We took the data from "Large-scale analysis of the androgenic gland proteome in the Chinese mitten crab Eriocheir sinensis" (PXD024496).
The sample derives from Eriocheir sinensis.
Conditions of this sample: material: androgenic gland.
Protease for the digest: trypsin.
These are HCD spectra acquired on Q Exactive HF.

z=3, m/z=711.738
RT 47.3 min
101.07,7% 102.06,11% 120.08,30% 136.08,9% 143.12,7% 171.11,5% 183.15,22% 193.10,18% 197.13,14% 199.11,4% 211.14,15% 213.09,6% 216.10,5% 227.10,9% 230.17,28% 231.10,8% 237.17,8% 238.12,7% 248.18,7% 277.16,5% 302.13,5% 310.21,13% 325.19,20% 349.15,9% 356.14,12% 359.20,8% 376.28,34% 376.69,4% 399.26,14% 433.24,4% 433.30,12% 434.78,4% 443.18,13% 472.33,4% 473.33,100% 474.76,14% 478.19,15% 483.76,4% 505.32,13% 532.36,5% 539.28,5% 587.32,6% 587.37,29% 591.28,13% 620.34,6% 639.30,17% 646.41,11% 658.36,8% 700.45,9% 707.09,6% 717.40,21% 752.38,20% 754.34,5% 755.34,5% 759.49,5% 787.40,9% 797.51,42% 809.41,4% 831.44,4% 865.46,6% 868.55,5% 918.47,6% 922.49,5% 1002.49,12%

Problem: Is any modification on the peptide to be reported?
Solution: Yes. What should be reported: a TMT 6/10/11-plex tag on K18.

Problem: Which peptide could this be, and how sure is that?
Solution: VAPEESPVLLTEAPLNPK[+229.1629] [99%]

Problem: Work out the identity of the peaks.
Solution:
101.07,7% [?] 102.06,11% [immonium E] 120.08,30% [?] 136.08,9% [?] 143.12,7% [a2] 171.11,5% [b2] 183.15,22% [?] 193.10,18% [?] 197.13,14% [?] 199.11,4% [?] 211.14,15% [?] 213.09,6% [?] 216.10,5% [?] 227.10,9% [?] 230.17,28% [cleaved tag] 231.10,8% [?] 237.17,8% [y2 2+] 238.12,7% [?] 248.18,7% [?] 277.16,5% [?] 302.13,5% [internal-TEA] 310.21,13% [internal-PVL] 325.19,20% [internal-PLN] 349.15,9% [?] 356.14,12% [internal-PEE] 359.20,8% [?] 376.28,34% [y1] 376.69,4% [?] 399.26,14% [y5 2+] 433.24,4% [?] 433.30,12% [?] 434.78,4% [y6 2+] 443.18,13% [internal-PEES] 472.33,4% [?] 473.33,100% [y2] 474.76,14% [?] 478.19,15% [?] 483.76,4% [?] 505.32,13% [?] 532.36,5% [?] 539.28,5% [?] 587.32,6% [?] 587.37,29% [y3] 591.28,13% [?] 620.34,6% [?] 639.30,17% [internal-PEESPV] 646.41,11% [?] 658.36,8% [?] 700.45,9% [y4] 707.09,6% [?] 717.40,21% [?] 752.38,20% [?] 754.34,5% [?] 755.34,5% [?] 759.49,5% [?] 787.40,9% [?] 797.51,42% [y5] 809.41,4% [b8] 831.44,4% [?] 865.46,6% [?] 868.55,5% [y6] 918.47,6% [?] 922.49,5% [b9] 1002.49,12% [?]

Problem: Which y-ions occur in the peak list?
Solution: y1, y2, y3, y4, y5 and y6.

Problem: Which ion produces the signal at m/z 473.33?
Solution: mz=473.33; ion=y2; description=the last 2 residues (PK), charge 1+